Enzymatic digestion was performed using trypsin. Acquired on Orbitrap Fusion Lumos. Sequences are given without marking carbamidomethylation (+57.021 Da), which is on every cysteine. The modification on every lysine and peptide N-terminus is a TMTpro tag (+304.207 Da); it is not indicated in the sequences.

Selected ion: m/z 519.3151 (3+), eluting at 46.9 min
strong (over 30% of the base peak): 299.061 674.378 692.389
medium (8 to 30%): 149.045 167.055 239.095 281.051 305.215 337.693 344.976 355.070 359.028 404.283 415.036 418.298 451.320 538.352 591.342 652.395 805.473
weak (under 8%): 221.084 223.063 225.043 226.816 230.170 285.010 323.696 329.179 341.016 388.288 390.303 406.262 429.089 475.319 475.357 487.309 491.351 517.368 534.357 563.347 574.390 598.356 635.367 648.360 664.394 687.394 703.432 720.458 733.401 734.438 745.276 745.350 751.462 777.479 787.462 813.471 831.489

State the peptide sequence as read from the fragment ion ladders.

The precursor ion at m/z 519.3151 carries charge 3+, so its neutral mass is 1554.923 Da.

y ions read from the C-terminal end; the starting point is water plus a proton (19.018):
y1 451.320: +432.302 = K(+304.21)
y2 538.352: +87.032 = S
y3 652.395: +114.043 = N
y4 751.462: +99.067 = V
Final y -> MH+: 804.47 = a gap that this step does not resolve

Starting from a proton (1.007), the b series reads from the N-terminus:
b1 406.262: +405.255 = T with the terminal +304.21
b3 591.342: +185.080 = tentatively A + N, or G + Q, order unknown
b4 692.389: +101.047 = T
b5 805.473: +113.084 = L/I

Sequence with mass gaps: T{185.080}TLVNSK. Leu and Ile weigh the same, so both are written L.

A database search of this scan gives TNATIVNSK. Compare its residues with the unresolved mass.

NA accounts for the 185.080 gap (calc. 185.080).
Total: 1554.923 Da calculated, 1554.923 Da from the precursor.

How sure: 0.99
Fragment annotation: whole tag (305.215), b_1 (406.262), y_1 (451.320), y_2 (538.352), a_3 (563.347), b_3 (591.342), y_3-NH3 (635.367), y_3 (652.395), a_4 (664.394), b_4-H2O (674.378), b_4 (692.389), y_4-NH3 (734.438), y_4 (751.462), a_5 (777.479), b_5-H2O (787.462), b_5 (805.473)